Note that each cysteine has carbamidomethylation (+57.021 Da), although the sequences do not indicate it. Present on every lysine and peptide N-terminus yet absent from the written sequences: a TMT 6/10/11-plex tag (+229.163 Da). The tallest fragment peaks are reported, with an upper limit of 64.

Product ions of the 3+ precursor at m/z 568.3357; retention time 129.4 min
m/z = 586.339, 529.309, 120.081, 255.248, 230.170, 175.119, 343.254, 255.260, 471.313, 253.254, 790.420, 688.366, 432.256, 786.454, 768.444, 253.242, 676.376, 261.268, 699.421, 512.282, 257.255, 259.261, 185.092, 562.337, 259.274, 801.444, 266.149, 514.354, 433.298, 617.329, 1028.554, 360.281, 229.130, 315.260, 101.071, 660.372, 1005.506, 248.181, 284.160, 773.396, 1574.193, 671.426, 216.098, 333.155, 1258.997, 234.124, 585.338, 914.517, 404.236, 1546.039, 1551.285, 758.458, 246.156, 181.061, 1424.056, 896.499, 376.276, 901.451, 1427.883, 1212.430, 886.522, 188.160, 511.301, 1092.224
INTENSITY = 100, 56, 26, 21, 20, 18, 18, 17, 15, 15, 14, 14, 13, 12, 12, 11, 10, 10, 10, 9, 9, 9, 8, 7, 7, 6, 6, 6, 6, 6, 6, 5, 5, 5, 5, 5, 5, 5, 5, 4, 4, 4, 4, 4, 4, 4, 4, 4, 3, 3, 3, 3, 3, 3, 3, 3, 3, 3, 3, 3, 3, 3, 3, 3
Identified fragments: 376.276 -> y1, 433.298 -> y2, 562.337 -> y3, 617.329 -> b3, 688.366 -> b4, 801.444 -> b5, 660.372 -> a4, 101.071 -> imm Q, 230.170 -> whole tag
Suggested sequence: VCQALINIEGK [0.90]
Elemental formula: C69[13C]8H133N17[15N]2O21S | Monoisotopic mass: 1701.9853 Da | Error: -0.0 ppm | Matched intensity: 12% | Cleavages seen: 6 of 10 | Source protein: Phosphatidylinositol-4,5-bisphosphate 4-phosphatase (MGAL_10B043326, A0A8B6FTZ2) | Observed mass: 1701.985 Da | Order taken from the database: V1-Q3, I6-I8
Looks chimeric with: LQDISQNFPSVAR, 3+, precursor 568.65. Ions: 175.119 -> y1, 246.156 -> y2, 432.256 -> y4, 471.313 -> b2, 529.309 -> y5, 586.339 -> b3, 676.376 -> y6, 699.421 -> b4, 786.454 -> b5, 790.420 -> y7, 914.517 -> b6, 1005.506 -> y9, 1028.554 -> b7

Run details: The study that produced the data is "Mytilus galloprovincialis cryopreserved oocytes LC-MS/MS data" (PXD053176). organism=Mytilus galloprovincialis. The sample: material: oocytes; multiplexed conditions: seawater control, DMSO 1.5 M, ethylene glycol 1.5 M, each cryoprotectant with flash freezing or monitored slow freezing; fraction: 6. The digest was prepared with trypsin. The mass spectrometer was LTQ Orbitrap Elite.